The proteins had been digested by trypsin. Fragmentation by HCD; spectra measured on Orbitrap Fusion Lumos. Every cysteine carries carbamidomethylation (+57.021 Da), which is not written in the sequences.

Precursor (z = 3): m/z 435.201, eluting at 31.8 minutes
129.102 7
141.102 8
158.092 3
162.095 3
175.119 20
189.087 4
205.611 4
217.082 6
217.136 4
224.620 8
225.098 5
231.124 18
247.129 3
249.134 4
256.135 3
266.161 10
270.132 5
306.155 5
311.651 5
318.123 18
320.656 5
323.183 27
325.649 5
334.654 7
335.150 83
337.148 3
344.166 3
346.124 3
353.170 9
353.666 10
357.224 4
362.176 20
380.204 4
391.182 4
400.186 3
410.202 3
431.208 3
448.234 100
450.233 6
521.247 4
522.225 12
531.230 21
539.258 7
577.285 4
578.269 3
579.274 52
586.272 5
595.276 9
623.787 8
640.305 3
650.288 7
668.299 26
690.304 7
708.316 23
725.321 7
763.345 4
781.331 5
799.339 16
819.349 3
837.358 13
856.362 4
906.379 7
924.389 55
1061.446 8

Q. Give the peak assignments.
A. 175.119 -> y1 +R, 335.150 -> y2 +C, 448.234 -> y3 +I, 224.620 -> y3(2+), 579.274 -> y4 +M, 708.316 -> y5 +E, 837.358 -> y6 +E, 924.389 -> y7 +S, 1061.446 -> y8 +H, 531.230 -> y8(2+), 380.204 -> b2 +K(gg)H, 725.321 -> b5 +SEE, 856.362 -> b6 +M, 158.092 -> y1-NH3, 318.123 -> y2-NH3, 431.208 -> y3-NH3, 690.304 -> y5-H2O, 819.349 -> y6-H2O, 906.379 -> y7-H2O, 522.225 -> y8-H2O(2+), 578.269 -> b4-H2O, 189.087 -> internal-SE-CO, 217.082 -> internal-SE, 225.098 -> internal-HS, 346.124 -> internal-SEE

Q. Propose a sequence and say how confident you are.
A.
  K(gg)HSEEMICR: 0.99